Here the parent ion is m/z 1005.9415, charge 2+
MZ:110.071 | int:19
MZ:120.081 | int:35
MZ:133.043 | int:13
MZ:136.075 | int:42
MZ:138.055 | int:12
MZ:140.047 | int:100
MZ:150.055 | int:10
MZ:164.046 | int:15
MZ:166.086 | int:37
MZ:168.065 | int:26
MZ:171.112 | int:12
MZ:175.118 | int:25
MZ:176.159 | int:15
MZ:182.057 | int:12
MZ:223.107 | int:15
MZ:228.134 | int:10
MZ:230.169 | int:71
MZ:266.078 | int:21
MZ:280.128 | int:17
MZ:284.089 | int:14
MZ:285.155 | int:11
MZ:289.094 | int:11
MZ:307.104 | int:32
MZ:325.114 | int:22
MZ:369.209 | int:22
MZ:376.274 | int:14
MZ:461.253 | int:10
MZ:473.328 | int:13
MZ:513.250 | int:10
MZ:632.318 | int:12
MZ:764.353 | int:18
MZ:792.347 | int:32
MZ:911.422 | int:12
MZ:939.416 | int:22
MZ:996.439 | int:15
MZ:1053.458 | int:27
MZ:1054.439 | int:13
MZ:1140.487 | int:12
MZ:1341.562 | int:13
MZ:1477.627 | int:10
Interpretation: (+229.16)-GSSGGGC(+57.02)FGGSSGGYGGLGGF [near certain]
Modifications: a TMT 6/10/11-plex tag on the N-terminus and carbamidomethylation on C7
Formula: C82[13C]4H124N23[15N]O30S
Calculated mass: 2009.8740 Da
Matched intensity: 50%
Backbone bonds with an ion: 11 of 20
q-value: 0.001
Taxon: Homo sapiens
Peptide ends: one end was not made by the enzyme
Order not shown by the fragments: G1-S3, S12-G14, Y15-L18
Peak annotations:
ion	m/z
y1	166.09
y2	223.11
y3	280.13
b3	461.25
b6	632.32
b7	792.35
b8	939.42
b9	996.44
b10	1053.46
b11	1140.49
b14	1341.56
a7	764.35
a8	911.42
internal-GGL	228.13
internal-GGLG	285.16
Imm-F	120.08
Imm-C(cam)	133.04
Imm-Y	136.08
cleaved tag	230.17

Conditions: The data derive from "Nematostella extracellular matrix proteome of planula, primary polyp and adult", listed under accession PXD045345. Sample species: Nematostella vectensis. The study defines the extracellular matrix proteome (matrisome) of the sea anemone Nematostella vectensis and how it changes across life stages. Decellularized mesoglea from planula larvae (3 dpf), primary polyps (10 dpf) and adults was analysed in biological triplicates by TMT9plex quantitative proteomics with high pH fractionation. Sample conditions: material: decellularized mesoglea (extracellular matrix). Digested with trypsin. Data acquired on Q Exactive.